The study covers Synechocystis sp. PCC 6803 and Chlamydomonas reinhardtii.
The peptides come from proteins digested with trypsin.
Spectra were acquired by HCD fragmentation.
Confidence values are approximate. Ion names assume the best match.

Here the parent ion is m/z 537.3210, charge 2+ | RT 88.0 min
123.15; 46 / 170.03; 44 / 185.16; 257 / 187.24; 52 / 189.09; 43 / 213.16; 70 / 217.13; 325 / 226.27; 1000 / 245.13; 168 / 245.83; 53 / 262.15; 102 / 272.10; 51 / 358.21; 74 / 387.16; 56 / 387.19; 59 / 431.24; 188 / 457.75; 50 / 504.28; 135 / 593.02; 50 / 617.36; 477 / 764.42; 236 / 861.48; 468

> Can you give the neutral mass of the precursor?
(m/z − 1.00728) × 2 = 1072.627 Da.

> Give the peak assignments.
  617.36 y5+
  861.48 y7+
  217.13 internal PF-CO
  185.16 a2+
  764.42 y6+
  431.24 y7++
  245.13 internal PF
  504.28 y4+
  262.15 y2+
  358.21 internal PFL
  213.16 b2+

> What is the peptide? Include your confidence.
LVPFLLESR
Conf.: confident

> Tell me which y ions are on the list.
y2, y4, y5, y6 and y7.

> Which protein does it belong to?
DJ-1/PfpI domain-containing protein (CHLRE_01g004950v5, A8JFZ4, Chlamydomonas reinhardtii), residues 174 to 182.